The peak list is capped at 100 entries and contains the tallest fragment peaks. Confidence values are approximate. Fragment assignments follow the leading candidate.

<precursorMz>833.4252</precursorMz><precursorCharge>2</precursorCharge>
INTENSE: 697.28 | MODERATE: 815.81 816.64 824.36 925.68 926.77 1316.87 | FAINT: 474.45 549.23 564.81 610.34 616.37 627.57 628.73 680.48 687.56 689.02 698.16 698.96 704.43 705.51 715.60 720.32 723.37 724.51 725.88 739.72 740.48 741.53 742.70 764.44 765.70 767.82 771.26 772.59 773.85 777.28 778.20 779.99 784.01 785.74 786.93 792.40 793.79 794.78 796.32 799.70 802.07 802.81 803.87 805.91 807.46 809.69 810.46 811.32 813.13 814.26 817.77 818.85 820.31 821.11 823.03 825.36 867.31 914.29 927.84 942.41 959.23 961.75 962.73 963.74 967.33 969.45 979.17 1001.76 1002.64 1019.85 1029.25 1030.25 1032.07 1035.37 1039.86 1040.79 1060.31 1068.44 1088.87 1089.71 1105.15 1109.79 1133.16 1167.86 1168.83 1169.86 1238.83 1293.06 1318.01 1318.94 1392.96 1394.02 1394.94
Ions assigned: y4 474.45 | y9 925.68 | y10 +N 1039.86 | y12 +GA 1167.86 | y14 +PQ 1392.96 | y14^2+ 697.28 | b6 627.57 | b7 +N 741.53 | b6-17 610.34 | b7-17 724.51 | precursor-18^2+ 824.36 | b7 iso1 742.70 | y9 iso1 926.77 | y12 iso1 1168.83
Possible peptides:
- IC(+57.02)PQGANPGPTVALDR (confidence 90%)
PTMs: carbamidomethylation on C2
Precursor error: +3.2 ppm
Explained intensity: 39%
From protein: Peroxidase (SELMODRAFT_269699, D8T504)
Protein positions: 232-247
Residues the ladder does not order: I1-C2, P3-Q4, G5-A6, P8-V12, A13-R16

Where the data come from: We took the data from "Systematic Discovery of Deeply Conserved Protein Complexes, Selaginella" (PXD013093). The origin of the sample is Selaginella moellendorffii. The sample: run type: fraction series; material: green tissue; extract: native protein extract, size exclusion chromatography; fraction: SEC fraction 30. The digest was prepared with trypsin. Measured on Orbitrap Fusion Lumos. Fragment m/z values are accurate only to about 0.5.